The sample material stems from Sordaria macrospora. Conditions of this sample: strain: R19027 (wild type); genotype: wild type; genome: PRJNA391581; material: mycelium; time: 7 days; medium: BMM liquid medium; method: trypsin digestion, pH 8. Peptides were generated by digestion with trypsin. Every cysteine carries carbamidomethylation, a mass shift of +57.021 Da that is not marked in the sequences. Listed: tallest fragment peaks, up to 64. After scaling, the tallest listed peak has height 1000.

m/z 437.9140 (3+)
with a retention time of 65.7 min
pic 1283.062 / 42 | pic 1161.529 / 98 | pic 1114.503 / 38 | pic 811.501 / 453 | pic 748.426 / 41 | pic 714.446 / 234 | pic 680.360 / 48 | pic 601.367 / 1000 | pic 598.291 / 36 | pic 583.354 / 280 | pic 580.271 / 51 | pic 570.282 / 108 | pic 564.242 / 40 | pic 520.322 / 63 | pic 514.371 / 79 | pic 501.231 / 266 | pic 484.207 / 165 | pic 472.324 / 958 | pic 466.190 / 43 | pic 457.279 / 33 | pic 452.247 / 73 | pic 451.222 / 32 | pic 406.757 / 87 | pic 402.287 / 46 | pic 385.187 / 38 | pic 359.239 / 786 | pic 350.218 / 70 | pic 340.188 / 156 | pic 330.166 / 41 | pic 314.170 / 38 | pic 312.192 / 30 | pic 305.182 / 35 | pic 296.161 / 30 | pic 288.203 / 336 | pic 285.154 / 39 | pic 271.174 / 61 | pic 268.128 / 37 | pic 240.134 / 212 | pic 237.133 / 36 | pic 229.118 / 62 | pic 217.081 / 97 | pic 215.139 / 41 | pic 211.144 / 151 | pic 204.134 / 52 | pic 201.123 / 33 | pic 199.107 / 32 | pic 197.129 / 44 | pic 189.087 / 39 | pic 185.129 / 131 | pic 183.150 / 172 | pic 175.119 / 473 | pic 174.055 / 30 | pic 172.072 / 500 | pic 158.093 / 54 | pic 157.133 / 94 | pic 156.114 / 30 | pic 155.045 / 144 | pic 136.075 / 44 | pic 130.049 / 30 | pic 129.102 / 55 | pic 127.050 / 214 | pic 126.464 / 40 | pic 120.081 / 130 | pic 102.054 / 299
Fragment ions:
y1 175.12
y2 288.20
y3 359.24
y4 472.32
y5 601.37
y6 714.45
y7 811.50
b2 172.07
b3 285.15
b5 501.23
y1-NH3 158.09
y2-NH3 271.17
y5-H2O 583.35
b2-NH3 155.05
b3-NH3 268.13
b5-NH3 484.21
b6-H2O 580.27
int(LA-CO) 157.13
int(PL-CO) 183.15
int(LA) 185.13
int(DT-CO) 189.09
int(TP) 199.11
int(ID-CO) 201.12
int(PL) 211.14
int(DT) 217.08
int(ID) 229.12
int(ELA-H2O) 296.16
int(TPL) 312.19
int(ELA) 314.17
int(IDT) 330.17
int(PLE) 340.19
E immonium 102.05
Peptide candidates:
1. GNIDTPLELAIR | 99%
Formula: C57H98N16O19; Intensity explained: 78%; Bonds covered: 9 of 11; Organism: Sordaria macrospora